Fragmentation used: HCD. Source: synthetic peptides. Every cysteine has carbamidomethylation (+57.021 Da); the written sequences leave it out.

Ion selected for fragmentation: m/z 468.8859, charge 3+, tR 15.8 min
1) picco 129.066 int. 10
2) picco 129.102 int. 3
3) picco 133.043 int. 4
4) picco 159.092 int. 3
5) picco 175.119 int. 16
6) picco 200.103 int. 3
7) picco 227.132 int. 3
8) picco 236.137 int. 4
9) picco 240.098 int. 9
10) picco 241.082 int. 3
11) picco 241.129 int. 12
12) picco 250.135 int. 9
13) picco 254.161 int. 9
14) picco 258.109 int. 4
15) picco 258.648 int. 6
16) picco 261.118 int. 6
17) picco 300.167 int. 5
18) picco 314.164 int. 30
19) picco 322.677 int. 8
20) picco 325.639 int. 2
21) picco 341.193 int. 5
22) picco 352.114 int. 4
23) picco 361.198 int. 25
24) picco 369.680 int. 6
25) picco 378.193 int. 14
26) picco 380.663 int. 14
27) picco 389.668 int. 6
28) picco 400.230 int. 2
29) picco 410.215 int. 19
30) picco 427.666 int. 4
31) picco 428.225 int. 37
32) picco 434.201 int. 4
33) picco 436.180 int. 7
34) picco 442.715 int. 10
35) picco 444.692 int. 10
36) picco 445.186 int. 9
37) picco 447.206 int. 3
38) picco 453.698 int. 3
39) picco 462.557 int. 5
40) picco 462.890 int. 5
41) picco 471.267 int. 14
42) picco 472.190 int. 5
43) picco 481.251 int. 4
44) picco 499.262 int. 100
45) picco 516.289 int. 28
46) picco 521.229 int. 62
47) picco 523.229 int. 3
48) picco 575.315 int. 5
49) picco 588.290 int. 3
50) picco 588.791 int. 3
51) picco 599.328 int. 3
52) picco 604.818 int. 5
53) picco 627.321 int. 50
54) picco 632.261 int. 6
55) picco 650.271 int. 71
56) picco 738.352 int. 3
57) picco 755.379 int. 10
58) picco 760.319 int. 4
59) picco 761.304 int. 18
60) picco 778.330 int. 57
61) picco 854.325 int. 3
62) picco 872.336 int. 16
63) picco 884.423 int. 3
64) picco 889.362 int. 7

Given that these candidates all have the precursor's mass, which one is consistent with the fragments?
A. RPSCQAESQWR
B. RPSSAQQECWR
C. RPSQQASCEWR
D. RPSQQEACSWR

The answer is B, RPSSAQQECWR.

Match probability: 99%
Fragment matches: 133.043 [immonium C(cam)]; 159.092 [immonium W]; 175.119 [y1]; 200.103 [internal AQ]; 240.098 [internal QE-H2O]; 241.129 [b5-H2O²⁺]; 250.135 [b5²⁺]; 254.161 [b2]; 258.109 [internal QE]; 261.118 [y3²⁺]; 314.164 [b6²⁺]; 325.639 [y4²⁺]; 341.193 [b3]; 361.198 [y2]; 369.680 [b7-NH3²⁺]; 378.193 [b7²⁺]; 380.663 [y5-H2O²⁺]; 389.668 [y5²⁺]; 400.230 [a4]; 410.215 [b4-H2O]; 428.225 [b4]; 434.201 [b8-NH3²⁺]; 442.715 [b8²⁺]; 444.692 [y6-H2O²⁺]; 445.186 [y6-NH3²⁺]; 453.698 [y6²⁺]; 471.267 [a5]; 481.251 [b5-H2O]; 499.262 [b5]; 521.229 [y3]; 599.328 [a6]; 627.321 [b6]; 632.261 [y4-H2O]; 650.271 [y4]; 738.352 [b7-NH3]; 755.379 [b7]; 760.319 [y5-H2O]; 761.304 [y5-NH3]; 778.330 [y5]; 884.423 [b8]; 889.362 [y6-NH3]